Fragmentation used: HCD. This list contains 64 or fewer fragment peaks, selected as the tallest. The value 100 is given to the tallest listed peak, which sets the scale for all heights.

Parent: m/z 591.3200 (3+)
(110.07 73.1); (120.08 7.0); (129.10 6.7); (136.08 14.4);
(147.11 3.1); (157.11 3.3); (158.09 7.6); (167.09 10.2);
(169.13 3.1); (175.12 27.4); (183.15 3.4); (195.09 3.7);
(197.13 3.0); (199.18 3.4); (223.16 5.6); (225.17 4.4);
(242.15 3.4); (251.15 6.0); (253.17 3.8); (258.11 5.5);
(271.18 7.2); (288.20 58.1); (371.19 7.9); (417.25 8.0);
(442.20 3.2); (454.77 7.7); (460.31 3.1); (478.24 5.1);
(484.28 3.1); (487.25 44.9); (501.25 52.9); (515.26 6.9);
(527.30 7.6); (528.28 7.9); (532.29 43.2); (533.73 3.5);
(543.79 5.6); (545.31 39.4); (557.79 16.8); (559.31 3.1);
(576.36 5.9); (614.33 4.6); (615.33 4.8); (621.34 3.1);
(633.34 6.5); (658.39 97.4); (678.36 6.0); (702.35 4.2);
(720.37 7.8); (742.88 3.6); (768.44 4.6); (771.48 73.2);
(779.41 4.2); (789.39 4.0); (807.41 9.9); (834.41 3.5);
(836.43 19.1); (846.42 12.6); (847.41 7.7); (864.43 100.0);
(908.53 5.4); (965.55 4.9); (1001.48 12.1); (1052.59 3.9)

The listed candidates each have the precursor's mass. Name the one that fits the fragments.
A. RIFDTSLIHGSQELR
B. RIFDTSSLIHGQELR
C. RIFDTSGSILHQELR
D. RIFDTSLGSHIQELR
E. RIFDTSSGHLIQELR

Pick E, RIFDTSSGHLIQELR. Match counts for b and y ions: 11 for A, 13 for B, 14 for C, 13 for D and 21 for E.

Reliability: firm, 99%
Peak assignments:
ion	m/z
imm(H)	110.07
imm(F)	120.08
y1-H2O	157.11
y1-NH3	158.09
internal GH-CO	167.09
y1	175.12
internal GH	195.09
internal HL-CO	223.16
internal IQ	242.15
internal HL	251.15
b2-NH3	253.17
internal QE	258.11
y2-NH3	271.18
y2	288.20
internal IQE	371.19
y3	417.25
y7++	454.77
internal LIQE	484.28
b9++	501.25
b4-NH3	515.26
y4-H2O	527.30
y4-NH3	528.28
b4	532.29
y4	545.31
b10++	557.79
b11++	614.33
b5-H2O	615.33
b5	633.34
y5	658.39
b12++	678.36
b6-H2O	702.35
b6	720.37
b13++	742.88
y6	771.48
a7	779.41
b7-H2O	789.39
b7	807.41
a8	836.43
b8-H2O	846.42
b8-NH3	847.41
b8	864.43
y7	908.53
y8	965.55
b9	1001.48
y9	1052.59